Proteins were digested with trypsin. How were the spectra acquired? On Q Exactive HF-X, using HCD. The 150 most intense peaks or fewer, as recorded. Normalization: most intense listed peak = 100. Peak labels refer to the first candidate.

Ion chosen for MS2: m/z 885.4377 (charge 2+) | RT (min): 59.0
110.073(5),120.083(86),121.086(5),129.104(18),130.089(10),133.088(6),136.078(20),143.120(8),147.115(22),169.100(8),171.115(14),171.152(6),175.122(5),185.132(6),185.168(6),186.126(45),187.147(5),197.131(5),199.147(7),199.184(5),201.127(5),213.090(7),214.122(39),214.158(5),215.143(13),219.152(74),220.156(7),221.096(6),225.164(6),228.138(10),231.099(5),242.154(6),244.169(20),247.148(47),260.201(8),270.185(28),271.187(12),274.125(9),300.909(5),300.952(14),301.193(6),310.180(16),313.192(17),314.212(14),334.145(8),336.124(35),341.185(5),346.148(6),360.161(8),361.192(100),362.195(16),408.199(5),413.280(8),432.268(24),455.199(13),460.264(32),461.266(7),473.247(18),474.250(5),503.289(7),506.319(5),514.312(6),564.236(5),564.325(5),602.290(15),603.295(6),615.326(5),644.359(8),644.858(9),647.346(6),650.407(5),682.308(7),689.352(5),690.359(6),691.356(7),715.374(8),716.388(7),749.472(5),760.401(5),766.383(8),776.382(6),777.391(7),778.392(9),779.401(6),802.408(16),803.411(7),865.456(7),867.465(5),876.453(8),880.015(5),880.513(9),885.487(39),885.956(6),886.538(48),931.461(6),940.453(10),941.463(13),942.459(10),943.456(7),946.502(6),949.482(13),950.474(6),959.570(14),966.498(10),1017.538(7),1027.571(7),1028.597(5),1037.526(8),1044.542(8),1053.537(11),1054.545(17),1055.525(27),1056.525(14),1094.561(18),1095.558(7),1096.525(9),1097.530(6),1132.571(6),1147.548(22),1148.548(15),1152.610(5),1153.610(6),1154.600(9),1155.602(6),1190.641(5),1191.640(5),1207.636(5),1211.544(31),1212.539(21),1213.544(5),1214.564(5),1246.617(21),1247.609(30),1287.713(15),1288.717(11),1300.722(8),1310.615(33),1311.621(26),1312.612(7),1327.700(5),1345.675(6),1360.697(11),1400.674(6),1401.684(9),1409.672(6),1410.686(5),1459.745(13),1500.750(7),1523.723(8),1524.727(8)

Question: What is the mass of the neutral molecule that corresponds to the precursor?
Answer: 1768.861 Da, calculated as (m/z − 1.00728) × 2.

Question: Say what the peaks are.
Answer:
147.115 y1
310.180 y2
473.247 y3
602.290 y4
715.374 y5
802.408 y6
949.482 y7
1096.525 y8
1211.544 y9
1310.615 y10
1409.672 y11
1523.723 y12
247.148 b2
361.192 b3
460.264 b4
129.104 y1-H2O
130.089 y1-NH3
931.461 y7-H2O
1147.548 y9-CH4SO
1246.617 y10-CH4SO
219.152 a2
432.268 a4
313.192 VNV internal
120.083 Imm-F
136.078 Imm-Y
121.086 Imm-F+i
220.156 a2+i
362.195 b3+i
461.266 b4+i
474.250 y3+i
603.295 y4+i
803.411 y6+i
1097.530 y8+i
1148.548 y9-CH4SO+i
1212.539 y9+i
1213.544 y9+2i
1311.621 y10+i
1410.686 y11+i
1524.727 y12+i

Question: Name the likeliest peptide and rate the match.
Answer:
* FVNVVDM[Oxidation]FSLEYYK	0.99

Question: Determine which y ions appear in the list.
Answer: y1, y2, y3, y4, y5, y6, y7, y8, y9, y10, y11 and y12.

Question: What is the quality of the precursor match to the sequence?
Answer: The calculated value is m/z 885.4264, and the resulting error is +12.8 ppm.